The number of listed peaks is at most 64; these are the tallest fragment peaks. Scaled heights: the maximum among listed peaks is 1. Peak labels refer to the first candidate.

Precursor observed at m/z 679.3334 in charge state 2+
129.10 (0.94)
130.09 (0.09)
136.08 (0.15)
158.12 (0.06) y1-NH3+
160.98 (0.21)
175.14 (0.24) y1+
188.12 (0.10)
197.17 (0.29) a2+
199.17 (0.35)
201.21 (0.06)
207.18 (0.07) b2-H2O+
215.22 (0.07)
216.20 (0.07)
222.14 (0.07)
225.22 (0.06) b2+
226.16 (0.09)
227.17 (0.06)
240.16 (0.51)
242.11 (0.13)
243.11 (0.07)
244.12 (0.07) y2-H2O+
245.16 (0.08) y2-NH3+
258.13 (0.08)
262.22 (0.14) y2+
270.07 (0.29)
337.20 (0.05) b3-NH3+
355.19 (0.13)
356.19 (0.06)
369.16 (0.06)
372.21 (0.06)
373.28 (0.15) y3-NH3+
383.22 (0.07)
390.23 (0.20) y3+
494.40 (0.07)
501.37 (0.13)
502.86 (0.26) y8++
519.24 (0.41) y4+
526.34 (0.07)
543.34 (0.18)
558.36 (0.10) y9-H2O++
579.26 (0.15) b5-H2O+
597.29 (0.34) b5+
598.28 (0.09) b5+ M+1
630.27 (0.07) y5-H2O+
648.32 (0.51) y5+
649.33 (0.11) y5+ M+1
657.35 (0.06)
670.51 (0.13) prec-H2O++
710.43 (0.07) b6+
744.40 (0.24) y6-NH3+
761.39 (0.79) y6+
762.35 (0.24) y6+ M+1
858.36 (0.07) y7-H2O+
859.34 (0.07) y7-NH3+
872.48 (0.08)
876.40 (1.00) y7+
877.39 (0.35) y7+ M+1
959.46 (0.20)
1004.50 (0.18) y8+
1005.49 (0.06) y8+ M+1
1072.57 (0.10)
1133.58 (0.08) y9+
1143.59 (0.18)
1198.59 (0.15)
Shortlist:
1) [Ammonia-loss]-QIEKDLEEQSR, probability 99%
PTMs: ammonia loss on the N-terminus
Calculated monoisotopic mass: 1356.6521 Da
Mass error: +0.1 ppm
Matched intensity: 58%
Bonds covered: 9 of 10
Measured neutral mass: 1356.652 Da
Order not fixed by the main ion series: Q1-I2

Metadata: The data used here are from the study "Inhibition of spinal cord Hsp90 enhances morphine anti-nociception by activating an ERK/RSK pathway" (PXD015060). Origin (species): Mus musculus. The sample: material: spinal cord lysate; extract: SDS-PAGE gel slice, in-gel trypsin digest. Instrument: Orbitrap Fusion Lumos. Fragment m/z values are accurate only to about 0.5.